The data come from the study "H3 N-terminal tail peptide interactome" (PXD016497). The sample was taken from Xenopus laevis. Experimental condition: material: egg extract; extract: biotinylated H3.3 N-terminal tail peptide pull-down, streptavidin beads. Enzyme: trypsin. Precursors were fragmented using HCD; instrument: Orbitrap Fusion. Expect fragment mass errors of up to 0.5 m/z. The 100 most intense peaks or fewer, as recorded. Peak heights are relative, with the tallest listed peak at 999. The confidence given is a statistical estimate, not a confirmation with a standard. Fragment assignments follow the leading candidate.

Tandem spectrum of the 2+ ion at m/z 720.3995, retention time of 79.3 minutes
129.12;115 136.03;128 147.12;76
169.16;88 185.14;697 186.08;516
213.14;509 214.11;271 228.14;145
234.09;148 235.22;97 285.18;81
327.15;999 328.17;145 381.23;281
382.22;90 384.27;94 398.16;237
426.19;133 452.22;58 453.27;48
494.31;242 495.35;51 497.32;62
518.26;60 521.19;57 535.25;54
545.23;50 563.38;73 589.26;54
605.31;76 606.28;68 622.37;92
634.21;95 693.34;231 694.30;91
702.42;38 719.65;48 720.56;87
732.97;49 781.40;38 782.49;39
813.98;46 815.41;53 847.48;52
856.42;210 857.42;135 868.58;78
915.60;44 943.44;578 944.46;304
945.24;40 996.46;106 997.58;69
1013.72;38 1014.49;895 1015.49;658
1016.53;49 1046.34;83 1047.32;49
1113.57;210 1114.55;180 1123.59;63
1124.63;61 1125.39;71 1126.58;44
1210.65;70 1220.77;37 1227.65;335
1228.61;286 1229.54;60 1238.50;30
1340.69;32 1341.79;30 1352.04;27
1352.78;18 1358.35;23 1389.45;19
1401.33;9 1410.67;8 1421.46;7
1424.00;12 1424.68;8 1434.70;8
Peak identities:
* 147.12 = y1 +K
* 234.09 = y2 +S
* 381.23 = y3 +F
* 494.31 = y4 +L
* 622.37 = y5 +Q
* 693.34 = y6 +A
* 856.42 = y7 +Y
* 943.44 = y8 +S
* 1014.49 = y9 +A
* 1113.57 = y10 +V
* 1227.65 = y11 +N
* 1340.69 = y12 +L
* 213.14 = b2 +VL
* 327.15 = b3 +N
* 426.19 = b4 +V
* 497.32 = b5 +A
* 129.12 = y1-H2O
* 996.46 = y9-H2O
* 1210.65 = y11-NH3
* 185.14 = a2
* 398.16 = a4
* 136.03 = immonium Y
* 382.22 = y3 13C
* 495.35 = y4 13C
* 694.30 = y6 13C
* 857.42 = y7 13C
* 944.46 = y8 13C
* 997.58 = y9-H2O 13C
* 1015.49 = y9 13C
* 1114.55 = y10 13C
* 1228.61 = y11 13C
* 1341.79 = y12 13C
Candidate: VLNVASYAQLFSK
Conf.: 0.99
Formula: C67H106N16O19
Error: +1.7 ppm
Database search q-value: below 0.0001
Neutral mass: 1438.784 Da